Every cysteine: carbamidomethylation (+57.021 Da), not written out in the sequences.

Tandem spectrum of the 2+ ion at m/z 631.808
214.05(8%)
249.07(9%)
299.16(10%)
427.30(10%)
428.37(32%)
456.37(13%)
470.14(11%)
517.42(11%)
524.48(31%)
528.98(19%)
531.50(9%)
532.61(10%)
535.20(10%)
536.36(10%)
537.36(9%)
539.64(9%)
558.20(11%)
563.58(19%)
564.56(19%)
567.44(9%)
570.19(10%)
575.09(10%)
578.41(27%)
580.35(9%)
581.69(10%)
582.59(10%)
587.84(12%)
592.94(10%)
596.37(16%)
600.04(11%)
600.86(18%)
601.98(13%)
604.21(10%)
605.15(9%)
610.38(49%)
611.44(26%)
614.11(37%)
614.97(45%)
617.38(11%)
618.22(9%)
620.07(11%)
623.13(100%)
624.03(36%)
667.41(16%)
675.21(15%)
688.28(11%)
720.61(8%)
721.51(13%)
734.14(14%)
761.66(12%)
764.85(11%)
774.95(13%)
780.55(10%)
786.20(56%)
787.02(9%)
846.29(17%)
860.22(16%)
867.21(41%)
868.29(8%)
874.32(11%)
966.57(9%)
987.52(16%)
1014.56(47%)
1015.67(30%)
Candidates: {"TM(ox)FSLNSFATK": 0.99}
Mods: oxidation on M2; Explained intensity: 23%; Stretches of unproven order: T1-M2, F3-S4, N6-K11
Assigned peaks:
- 249.07: b2
- 536.36: y5-NH3
- 578.41: b5-H2O
- 596.37: b5
- 623.13: prec-H2O^2
- 667.41: y6
- 780.55: y7
- 1014.56: y9
- 1015.67: y9 13C

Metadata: Sampled organism(s): Sus scrofa domesticus. Sample details: material: decellularized breast fatty tissue extracellular matrix. Digestion enzyme: trypsin. The spectra were recorded on LTQ Orbitrap Elite. Fragments were measured at unit resolution, so match them within 0.5 m/z.